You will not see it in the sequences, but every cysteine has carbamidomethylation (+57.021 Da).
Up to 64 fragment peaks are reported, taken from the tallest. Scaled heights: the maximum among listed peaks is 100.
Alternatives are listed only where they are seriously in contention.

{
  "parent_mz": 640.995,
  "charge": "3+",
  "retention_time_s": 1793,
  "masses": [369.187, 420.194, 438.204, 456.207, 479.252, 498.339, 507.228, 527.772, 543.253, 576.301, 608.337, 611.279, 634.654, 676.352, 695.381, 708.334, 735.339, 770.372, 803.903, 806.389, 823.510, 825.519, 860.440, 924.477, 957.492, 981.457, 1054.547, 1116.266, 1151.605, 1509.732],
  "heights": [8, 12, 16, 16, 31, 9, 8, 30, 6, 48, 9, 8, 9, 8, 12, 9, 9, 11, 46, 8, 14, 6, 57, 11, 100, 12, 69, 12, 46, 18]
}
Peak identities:
ion	m/z
y6	676.352
y8 +PS	860.440
y9 +P	957.492
y9^2	479.252
y10 +P	1054.547
y10^2	527.772
y11 +P	1151.605
y11^2	576.301
y15	1509.732
y16^2 +P	803.903
b8	770.372
internal-PPSSS	456.207
Ranked matches:
- NISPPSSSPPPPSAEEVTK (very likely)
Elemental formula: C83H133N21O31 | Monoisotopic mass: 1919.9476 Da | Intensity explained: 73% | Bonds covered: 7 of 18 | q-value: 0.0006 | Stretches of unproven order: N1-S3, P5-S8, P12-S13, A14-K19

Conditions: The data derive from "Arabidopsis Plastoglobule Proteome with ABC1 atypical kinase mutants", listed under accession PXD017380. Organism of origin: Arabidopsis thaliana. Recorded for this sample: strain: Col-0; time: 2.5 weeks growth; medium: soil, 16 hour photoperiod. Proteins were cut into peptides with trypsin. Which instrument? Q Exactive.